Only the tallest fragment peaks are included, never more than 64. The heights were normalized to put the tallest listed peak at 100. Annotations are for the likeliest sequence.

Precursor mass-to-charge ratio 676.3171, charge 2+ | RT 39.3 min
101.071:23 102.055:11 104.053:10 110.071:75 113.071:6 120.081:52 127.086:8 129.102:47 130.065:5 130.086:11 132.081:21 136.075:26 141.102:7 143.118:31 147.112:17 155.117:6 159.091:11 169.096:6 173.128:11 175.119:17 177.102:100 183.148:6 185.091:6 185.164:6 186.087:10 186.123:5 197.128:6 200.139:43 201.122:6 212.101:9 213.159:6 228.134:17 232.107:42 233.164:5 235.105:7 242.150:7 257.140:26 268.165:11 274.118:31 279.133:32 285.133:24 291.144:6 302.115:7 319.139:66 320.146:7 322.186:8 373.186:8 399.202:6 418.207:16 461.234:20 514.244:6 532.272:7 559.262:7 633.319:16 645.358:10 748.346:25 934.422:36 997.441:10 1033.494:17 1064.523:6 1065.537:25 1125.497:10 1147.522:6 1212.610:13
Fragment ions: 101.07 Q immonium, 102.06 E immonium, 120.08 F immonium, 129.10 y1-H2O, 130.09 y1-NH3, 147.11 y1, 159.09 W immonium, 177.10 a1, 291.14 a2, 302.12 b2-NH3, 319.14 b2, 418.21 b3, 461.23 y4, 532.27 y5, 633.32 y6, 748.35 y7, 934.42 y8, 1033.49 y9
Interpretation: (+57.02)-FNVWDTAGQEK, 65%

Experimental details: Runs compare knockout and wild-type samples across two acquisition batches. The later batch pairs liver and lung samples from individual knockout and wild-type animals; the earlier batch splits samples into H and L groups. The sample: material: lung. Cleavage enzyme: trypsin. The experiment used HCD for fragmentation.